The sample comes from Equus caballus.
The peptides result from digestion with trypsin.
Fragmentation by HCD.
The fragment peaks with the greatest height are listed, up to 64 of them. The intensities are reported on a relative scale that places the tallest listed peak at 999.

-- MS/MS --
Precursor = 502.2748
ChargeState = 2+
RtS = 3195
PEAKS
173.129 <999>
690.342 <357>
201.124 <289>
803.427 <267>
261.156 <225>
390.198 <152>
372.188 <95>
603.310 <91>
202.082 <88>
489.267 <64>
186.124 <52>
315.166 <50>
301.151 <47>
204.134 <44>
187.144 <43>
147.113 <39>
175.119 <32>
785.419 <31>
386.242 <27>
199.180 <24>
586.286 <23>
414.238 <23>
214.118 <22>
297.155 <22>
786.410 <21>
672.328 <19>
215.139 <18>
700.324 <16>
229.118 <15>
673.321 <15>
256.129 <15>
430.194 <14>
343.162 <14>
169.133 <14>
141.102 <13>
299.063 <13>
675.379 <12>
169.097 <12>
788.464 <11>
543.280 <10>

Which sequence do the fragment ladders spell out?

Precursor (2+) at m/z 502.2748: neutral mass 1002.535 Da.

y ions, from the C-terminus, starting at water plus a proton (19.018):
y1 147.113: +128.095 = K
y2 204.134: +57.021 = G
y3 261.156: +57.022 = G
y4 390.198: +129.042 = E
y5 489.267: +99.069 = V
y6 603.310: +114.043 = N
y7 690.342: +87.032 = S
y8 803.427: +113.085 = L/I
Gap from the last y ion to MH+: 200.12 = a mass that would fit L/I + S, or T + V

That gives [gap 200.12]LSNVEGGK; these steps do not settle the rest. L stands for leucine or isoleucine, which have the same mass.

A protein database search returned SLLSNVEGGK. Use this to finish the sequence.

200.12 Da is SL, whose residues add up to 200.116.
Calculated mass 1002.535 Da; observed 1002.535 Da.

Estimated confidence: 0.99
Peak annotations:
147.113,y(1)
204.134,y(2)
261.156,y(3)
390.198,y(4)
489.267,y(5)
603.310,y(6)
690.342,y(7)
803.427,y(8)
201.124,b(2)
186.124,y(2)-18
372.188,y(4)-18
586.286,y(6)-17
672.328,y(7)-18
673.321,y(7)-17
785.419,y(8)-18
173.129,a(2)
202.082,SN internal
214.118,NV internal
229.118,VE internal
297.155,LSN-18 internal
301.151,SNV internal
315.166,LSN internal
343.162,NVE internal
414.238,LSNV internal
430.194,SNVE internal